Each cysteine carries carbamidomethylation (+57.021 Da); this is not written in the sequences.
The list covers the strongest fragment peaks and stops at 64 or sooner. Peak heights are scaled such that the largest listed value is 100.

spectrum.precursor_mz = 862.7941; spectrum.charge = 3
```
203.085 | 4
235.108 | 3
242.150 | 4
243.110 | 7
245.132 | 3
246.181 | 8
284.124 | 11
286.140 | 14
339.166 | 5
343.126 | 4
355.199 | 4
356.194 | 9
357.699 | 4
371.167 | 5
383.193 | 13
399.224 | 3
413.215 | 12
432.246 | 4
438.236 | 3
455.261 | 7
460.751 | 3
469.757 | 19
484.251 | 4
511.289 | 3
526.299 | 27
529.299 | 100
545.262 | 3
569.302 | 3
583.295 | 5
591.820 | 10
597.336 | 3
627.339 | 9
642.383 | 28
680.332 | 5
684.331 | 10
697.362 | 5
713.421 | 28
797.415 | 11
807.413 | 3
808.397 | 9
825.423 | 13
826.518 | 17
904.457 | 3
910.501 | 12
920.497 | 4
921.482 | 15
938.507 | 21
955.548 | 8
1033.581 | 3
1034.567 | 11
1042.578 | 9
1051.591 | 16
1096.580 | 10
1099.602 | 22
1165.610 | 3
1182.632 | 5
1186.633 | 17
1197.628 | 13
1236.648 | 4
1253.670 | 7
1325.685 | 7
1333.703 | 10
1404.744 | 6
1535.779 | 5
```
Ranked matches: {"QNLVNQQLIMAFSGSEIALPGEVK": "99%"}
Molecular formula: C114H188N30O36S
Theoretical neutral mass: 2585.3523 Da
Mass error: +3.1 ppm
Bond coverage: 19 of 23
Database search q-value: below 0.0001
Protein: Periplasmic chaperone PpiD (ppiD, A0A6L9JNT7)
Protein's organism: Photorhabdus laumondii
Observed mass: 2585.360 Da
Order not fixed by the main ion series: Q1-N2, E16-I17, G21-E22, V23-K24
What each peak is: internal-MA = 203.085, internal-FS = 235.108, internal-QL = 242.150, b2 = 243.110, internal-IM = 245.132, y2 = 246.181, internal-PGE = 284.124, b3-NH3 = 339.166, b3 = 356.194, internal-NQQ = 371.167, internal-PGEV = 383.193, y4 = 432.246, b4-NH3 = 438.236, b4 = 455.261, internal-NQQL = 484.251, y5-H2O = 511.289, y5 = 529.299, b5 = 569.302, y6 = 642.383, b6-NH3 = 680.332, b6 = 697.362, y7 = 713.421, b7-H2O = 807.413, b7-NH3 = 808.397, b7 = 825.423, b8-H2O = 920.497, b8-NH3 = 921.482, b8 = 938.507, y9 = 955.548, b9-H2O = 1033.581, b9-NH3 = 1034.567, y10 = 1042.578, b9 = 1051.591, y11 = 1099.602, b10-NH3 = 1165.610, b10 = 1182.632, y12 = 1186.633, b11-NH3 = 1236.648, b11 = 1253.670, y13 = 1333.703, y14 = 1404.744, y15 = 1535.779
Probably mixed in: DGILQTWLLTSYSAR, 2+, precursor 862.46. Ions: b3 = 286.140, b4 = 399.224, y6 = 684.331, y7 = 797.415, y8 = 910.501, y9 = 1096.580, y10 = 1197.628, y11 = 1325.685

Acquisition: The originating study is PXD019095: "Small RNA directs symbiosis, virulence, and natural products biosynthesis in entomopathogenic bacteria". Organism: Photorhabdus laumondii. Digestion was done with trypsin. Source instrument: Q Exactive.